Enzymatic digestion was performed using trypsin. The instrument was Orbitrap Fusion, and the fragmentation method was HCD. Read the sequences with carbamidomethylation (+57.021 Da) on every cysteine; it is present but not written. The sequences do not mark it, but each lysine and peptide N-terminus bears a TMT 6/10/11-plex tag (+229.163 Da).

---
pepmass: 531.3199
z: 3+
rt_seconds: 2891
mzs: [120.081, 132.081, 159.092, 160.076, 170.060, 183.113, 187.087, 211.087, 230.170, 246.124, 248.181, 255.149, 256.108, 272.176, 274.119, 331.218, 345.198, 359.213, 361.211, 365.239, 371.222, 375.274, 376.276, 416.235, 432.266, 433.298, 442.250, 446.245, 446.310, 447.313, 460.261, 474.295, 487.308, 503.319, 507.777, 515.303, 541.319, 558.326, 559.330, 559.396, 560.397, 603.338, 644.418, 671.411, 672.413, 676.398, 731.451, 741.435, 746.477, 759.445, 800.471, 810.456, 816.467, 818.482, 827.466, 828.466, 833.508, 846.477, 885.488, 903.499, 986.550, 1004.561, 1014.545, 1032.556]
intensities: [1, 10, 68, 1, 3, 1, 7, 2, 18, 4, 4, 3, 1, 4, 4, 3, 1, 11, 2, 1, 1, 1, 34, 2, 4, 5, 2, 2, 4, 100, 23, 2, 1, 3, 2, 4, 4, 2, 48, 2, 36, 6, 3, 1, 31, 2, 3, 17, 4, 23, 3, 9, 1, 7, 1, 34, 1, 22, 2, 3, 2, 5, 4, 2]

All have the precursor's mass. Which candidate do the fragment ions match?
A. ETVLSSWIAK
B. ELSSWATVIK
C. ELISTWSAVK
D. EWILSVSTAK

The answer is ETVLSSWIAK, option A. Counting the matched b and y ions gives 12 for A, 3 for B, 3 for C and 3 for D.

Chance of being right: 99%
Peaks accounted for: 447.313: y2, 159.092: imm(W), 559.330: b3, 560.397: y3, 376.276: y1, 828.466: b6-H2O, 672.413: b4, 759.445: b5, 460.261: b2, 846.477: b6, 230.170: cleaved tag, 741.435: b5-H2O, 359.213: b1, 818.482: a6, 1004.561: a7, 246.124: int SW-CO, 541.319: b3-H2O, 274.119: int SW, 1014.545: b7-H2O, 746.477: y4, 432.266: a2, 331.218: a1, 644.418: a4, 731.451: a5, 442.250: b2-H2O, 1032.556: b7, 833.508: y5, 256.108: int SW-H2O